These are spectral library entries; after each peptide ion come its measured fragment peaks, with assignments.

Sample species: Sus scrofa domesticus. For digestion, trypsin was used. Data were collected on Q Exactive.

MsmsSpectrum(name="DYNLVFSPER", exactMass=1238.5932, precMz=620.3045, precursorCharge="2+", peakList=[
    (101.07, 12),
    (110.07, 18),
    (112.09, 16, "imm R-NH3"),
    (115.09, 11),
    (120.08, 86, "imm F"),
    (129.10, 53),
    (136.08, 159, "imm Y"),
    (146.06, 11),
    (158.09, 11, "y_1-NH3"),
    (163.43, 14),
    (175.12, 252, "y_1"),
    (183.11, 45),
    (191.08, 25),
    (199.11, 16, "PE-CO internal"),
    (200.14, 159, "NL-CO internal"),
    (201.12, 10),
    (206.08, 14),
    (227.10, 40, "PE internal"),
    (228.13, 87, "NL internal"),
    (233.09, 32),
    (244.13, 14),
    (251.08, 16),
    (251.10, 808, "a_2"),
    (251.13, 16),
    (261.09, 19, "b_2-H2O"),
    (269.12, 11),
    (278.11, 78, "YN internal"),
    (279.10, 316, "b_2"),
    (282.18, 42),
    (287.13, 13, "y_2-NH3"),
    (305.15, 37),
    (310.18, 14),
    (327.20, 14, "NLV internal"),
    (333.14, 11),
    (341.18, 16),
    (346.18, 16),
    (359.20, 12),
    (365.15, 31, "a_3"),
    (375.13, 51, "b_3-H2O"),
    (384.19, 230, "y_3-NH3"),
    (393.14, 446, "b_3"),
    (393.19, 18),
    (401.22, 109, "y_3"),
    (419.19, 19),
    (443.19, 11),
    (445.24, 12),
    (471.22, 63, "y_4-NH3"),
    (478.23, 19, "a_4"),
    (488.25, 223, "y_4"),
    (506.22, 112, "b_4"),
    (560.27, 38),
    (605.30, 15, "b_5"),
    (617.30, 45, "y_5-H2O"),
    (618.29, 41, "y_5-NH3"),
    (635.31, 999, "y_5"),
    (653.74, 12),
    (717.36, 11, "y_6-NH3"),
    (734.38, 734, "y_6"),
    (744.37, 11),
    (801.38, 10),
    (847.47, 201, "y_7"),
    (944.49, 58, "y_8-NH3"),
    (961.51, 190, "y_8"),
    (1135.54, 15)
])
Confidence: 99%

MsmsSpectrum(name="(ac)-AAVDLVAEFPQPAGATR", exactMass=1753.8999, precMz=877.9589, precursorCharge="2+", peakList=[
    (101.07, 54, "imm Q"),
    (102.06, 55, "imm E"),
    (110.07, 138),
    (115.09, 30),
    (120.08, 263, "imm F"),
    (127.18, 37),
    (129.07, 28, "AG internal"),
    (129.10, 189),
    (136.08, 141),
    (143.12, 54, "AV-CO internal"),
    (147.11, 49),
    (157.10, 31, "a_2"),
    (159.09, 30),
    (169.10, 39, "PA internal"),
    (171.11, 87, "AV internal"),
    (173.13, 34),
    (175.12, 142, "y_1"),
    (183.15, 30),
    (185.09, 329, "b_2"),
    (185.16, 52, "LV-CO internal"),
    (187.14, 29),
    (197.13, 37),
    (199.18, 34),
    (201.12, 69, "DL-CO internal"),
    (211.14, 27),
    (212.10, 46),
    (213.16, 31, "LV internal"),
    (215.10, 35, "VD internal"),
    (215.14, 46),
    (226.12, 96, "PQ internal"),
    (227.17, 28),
    (228.13, 35),
    (229.12, 43, "DL internal"),
    (256.17, 129, "a_3"),
    (261.16, 29),
    (276.17, 66, "y_2"),
    (284.16, 397, "b_3"),
    (286.14, 438, "AVD internal"),
    (297.15, 28, "QPA internal"),
    (328.19, 71, "VDL internal"),
    (399.19, 999, "b_4"),
    (404.23, 81, "y_4"),
    (484.28, 95, "a_5"),
    (512.27, 711, "b_5"),
    (551.25, 29),
    (555.29, 101, "y_6-NH3"),
    (572.31, 245, "y_6"),
    (611.34, 337, "b_6"),
    (682.38, 95, "b_7"),
    (683.36, 29),
    (700.37, 36),
    (765.35, 28),
    (779.36, 48),
    (780.39, 46, "y_8-NH3"),
    (797.43, 942, "y_8"),
    (927.46, 31),
    (944.49, 543, "y_9"),
    (1055.53, 56),
    (1073.54, 313, "y_10"),
    (1144.57, 641, "y_11"),
    (1243.64, 246, "y_12"),
    (1356.73, 43, "y_13"),
    (1471.76, 78, "y_14"),
    (1472.72, 36)
])
Confidence: 99%

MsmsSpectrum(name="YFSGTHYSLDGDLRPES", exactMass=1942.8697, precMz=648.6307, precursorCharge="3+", peakList=[
    (110.07, 212, "imm H"),
    (119.05, 47),
    (120.08, 367, "imm F"),
    (129.10, 52),
    (136.08, 999, "imm Y"),
    (147.04, 13),
    (163.44, 13),
    (173.13, 26, "SL-CO internal"),
    (175.12, 24),
    (199.18, 22),
    (201.12, 25, "SL internal"),
    (227.10, 30, "PE internal"),
    (227.17, 21),
    (237.12, 32),
    (238.12, 12),
    (239.11, 14, "TH internal"),
    (253.17, 46),
    (270.19, 35, "LR internal"),
    (273.13, 37, "HY-CO internal"),
    (283.14, 402, "a_2"),
    (296.13, 12, "GTH internal"),
    (301.13, 57, "HY internal"),
    (311.14, 51, "b_2"),
    (332.14, 57, "y_3"),
    (337.16, 50),
    (355.17, 65),
    (360.20, 33),
    (365.16, 39),
    (383.17, 92, "SGTH internal"),
    (442.24, 13, "GDLR internal"),
    (473.28, 14),
    (488.25, 40, "y_4"),
    (518.24, 53),
    (528.22, 13),
    (530.23, 22),
    (546.23, 58),
    (601.23, 13),
    (601.33, 385, "y_5"),
    (615.25, 29),
    (633.26, 27),
    (685.82, 21, "y_12-H2O++"),
    (687.38, 43),
    (693.29, 23, "b_6"),
    (694.82, 42, "y_12++"),
    (728.33, 11),
    (753.35, 13),
    (770.42, 12),
    (773.38, 147, "y_7"),
    (808.86, 14, "y_15-NH3++"),
    (817.37, 34, "y_15++"),
    (834.41, 21),
    (861.37, 23),
    (871.39, 13),
    (888.40, 128, "y_8"),
    (890.90, 25, "y_16++"),
    (917.47, 11),
    (1001.49, 62, "y_9"),
    (1002.48, 26),
    (1070.51, 13, "y_10-H2O"),
    (1088.52, 200, "y_10"),
    (1119.52, 22),
    (1183.53, 13),
    (1233.56, 14, "y_11-H2O"),
    (1251.58, 150, "y_11")
])
Confidence: 99%

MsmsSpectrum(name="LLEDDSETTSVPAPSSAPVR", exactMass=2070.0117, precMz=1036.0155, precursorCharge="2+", peakList=[
    (110.07, 16),
    (120.08, 29),
    (126.05, 12),
    (129.10, 64),
    (138.05, 47),
    (163.43, 12),
    (175.12, 42, "y_1"),
    (199.07, 10),
    (199.18, 83, "a_2"),
    (203.15, 17),
    (204.09, 12),
    (227.18, 67, "b_2"),
    (243.13, 27, "LE internal"),
    (344.15, 10),
    (354.22, 12, "y_3-NH3"),
    (356.21, 11, "b_3"),
    (360.10, 18, "EDD internal"),
    (371.24, 37, "y_3"),
    (401.16, 12),
    (408.19, 12),
    (414.27, 99),
    (429.12, 30),
    (442.28, 12, "y_4"),
    (447.14, 13, "EDDS internal"),
    (473.19, 32, "LEDD internal"),
    (511.25, 11, "PAPSSA internal"),
    (529.31, 14, "y_5"),
    (558.17, 14),
    (560.22, 11),
    (586.27, 10, "b_5"),
    (610.39, 40),
    (628.30, 11),
    (653.24, 13),
    (659.21, 11),
    (713.39, 132, "y_7"),
    (784.43, 17, "y_8"),
    (802.35, 14, "b_7"),
    (864.45, 17, "y_9-NH3"),
    (881.48, 999, "y_9"),
    (885.37, 11, "b_8-H2O"),
    (903.39, 12, "b_8"),
    (971.50, 11),
    (980.55, 84, "y_10"),
    (981.52, 11),
    (1017.51, 35),
    (1055.44, 16),
    (1067.58, 149, "y_11"),
    (1168.63, 102, "y_12"),
    (1169.62, 35),
    (1269.68, 138, "y_13"),
    (1398.70, 47),
    (1485.71, 40),
    (1486.75, 11),
    (1600.74, 14),
    (1715.79, 12, "y_17")
])
Confidence: 99%

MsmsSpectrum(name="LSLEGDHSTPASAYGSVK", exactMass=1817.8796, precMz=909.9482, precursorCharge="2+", peakList=[
    (110.07, 386, "imm H"),
    (129.10, 387, "y_1-H2O"),
    (130.09, 254, "y_1-NH3"),
    (136.08, 355, "imm Y"),
    (138.06, 71),
    (147.11, 484, "y_1"),
    (163.37, 60),
    (163.44, 78),
    (178.05, 108),
    (201.12, 267, "b_2"),
    (210.03, 91),
    (243.13, 70, "LE internal"),
    (246.18, 262, "y_2"),
    (256.13, 74, "PAS internal"),
    (296.20, 203, "b_3-H2O"),
    (308.13, 69),
    (333.21, 233, "y_3"),
    (390.23, 453, "y_4"),
    (415.18, 75, "LEGD internal"),
    (443.25, 80, "b_4"),
    (480.18, 68),
    (484.32, 84),
    (553.30, 432, "y_5"),
    (558.18, 69),
    (580.27, 59),
    (593.79, 58, "y_12-H2O++"),
    (602.80, 86, "y_12++"),
    (609.22, 61),
    (616.28, 71),
    (624.33, 201, "y_6"),
    (624.79, 98, "b_13-H2O++"),
    (639.27, 71),
    (653.75, 61),
    (688.82, 202, "y_14++"),
    (711.36, 185, "y_7"),
    (724.36, 221, "a_7"),
    (744.34, 108, "y_15-H2O++"),
    (752.35, 269, "b_7"),
    (794.37, 88),
    (809.88, 120, "y_16++"),
    (821.37, 73, "b_8-H2O"),
    (835.42, 63),
    (839.39, 85, "b_8"),
    (840.39, 89, "b_8 isotope"),
    (844.39, 96, "y_17-H2O++"),
    (853.40, 201, "y_17++"),
    (879.45, 999, "y_9"),
    (891.91, 78),
    (900.94, 380, "precursor-H2O++"),
    (901.43, 112, "precursor-NH3++"),
    (912.44, 82, "a_9"),
    (922.42, 371, "b_9-H2O"),
    (940.42, 294, "b_9"),
    (980.50, 368, "y_10"),
    (981.49, 77),
    (1067.53, 598, "y_11"),
    (1108.51, 79, "b_11"),
    (1204.61, 352, "y_12"),
    (1248.55, 87),
    (1249.58, 75),
    (1266.57, 308, "b_13"),
    (1376.61, 89),
    (1429.64, 79, "b_14"),
    (1555.69, 69, "b_16-H2O")
])
Confidence: 99%